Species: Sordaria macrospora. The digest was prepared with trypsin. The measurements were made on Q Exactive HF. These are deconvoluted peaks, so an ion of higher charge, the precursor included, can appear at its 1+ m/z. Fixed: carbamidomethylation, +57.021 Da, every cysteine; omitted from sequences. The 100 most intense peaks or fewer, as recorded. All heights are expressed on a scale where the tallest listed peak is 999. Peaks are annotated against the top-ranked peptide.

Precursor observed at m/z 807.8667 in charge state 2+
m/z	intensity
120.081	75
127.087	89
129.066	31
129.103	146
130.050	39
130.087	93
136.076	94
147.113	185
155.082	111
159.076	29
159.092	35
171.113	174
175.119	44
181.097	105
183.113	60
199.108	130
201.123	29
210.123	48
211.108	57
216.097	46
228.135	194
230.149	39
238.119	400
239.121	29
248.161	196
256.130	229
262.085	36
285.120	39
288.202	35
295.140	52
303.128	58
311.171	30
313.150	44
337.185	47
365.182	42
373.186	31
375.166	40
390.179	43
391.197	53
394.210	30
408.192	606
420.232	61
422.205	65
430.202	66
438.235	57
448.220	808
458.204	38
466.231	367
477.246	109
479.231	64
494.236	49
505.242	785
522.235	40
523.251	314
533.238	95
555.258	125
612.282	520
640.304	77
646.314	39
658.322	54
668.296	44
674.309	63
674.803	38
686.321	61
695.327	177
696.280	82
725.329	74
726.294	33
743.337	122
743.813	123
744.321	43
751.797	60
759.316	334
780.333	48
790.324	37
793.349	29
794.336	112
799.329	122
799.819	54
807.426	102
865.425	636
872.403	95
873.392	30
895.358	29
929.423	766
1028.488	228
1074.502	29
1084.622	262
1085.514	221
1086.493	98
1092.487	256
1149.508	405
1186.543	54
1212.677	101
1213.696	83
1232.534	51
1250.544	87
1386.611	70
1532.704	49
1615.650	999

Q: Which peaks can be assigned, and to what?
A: 147.113 y1 +K, 248.161 y2 +T, 408.192 y3 +C, 555.258 y4 +F, 612.282 y5 +G, 759.316 y6 +M[Oxidation], 872.403 y7 +L, 929.423 y8 +G, 1092.487 y9 +Y, 1149.508 y10 +G, 674.309 y12²⁺ +PT, 211.108 b2 +[Gln->pyro-Glu]-QV, 365.182 b4 +GP, 466.231 b5 +T, 523.251 b6 +G, 686.321 b7 +Y, 743.337 b8 +G, 129.103 y1-H2O, 130.087 y1-NH3, 230.149 y2-H2O, 390.179 y3-H2O, 865.425 y8-CH4SO, 1028.488 y9-CH4SO, 1085.514 y10-CH4SO, 1386.611 y13-H2O, 448.220 b5-H2O, 505.242 b6-H2O, 725.329 b8-H2O, 183.113 a2, 337.185 a4, 438.235 a5, 658.322 a7, 127.087 int GP-CO, 155.082 int GP, 159.076 int TG, 171.113 int GL, 181.097 int PT-H2O, 199.108 int PT, 238.119 int GPT-H2O, 256.130 int GPT, 262.085 int CT, 313.150 int GPTG, 391.197 int GYGL, 120.081 immonium F, 136.076 immonium Y, 239.121 int GPT-H2O iso1

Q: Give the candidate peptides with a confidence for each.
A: [Gln->pyro-Glu]-QVGPTGYGLM[Oxidation]GFCTK
How sure: 99%
Lower-ranked matches: none

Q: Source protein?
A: NADP-dependent oxidoreductase domain-containing protein (SMACR_00518, A0A8S9A5I5), residues 8 to 22; the same sequence is also encoded elsewhere (other genes: 1).

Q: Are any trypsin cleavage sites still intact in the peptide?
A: The peptide contains none.

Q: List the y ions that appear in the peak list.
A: y1, y2, y3, y4, y5, y6, y7, y8, y9, y10 and y12.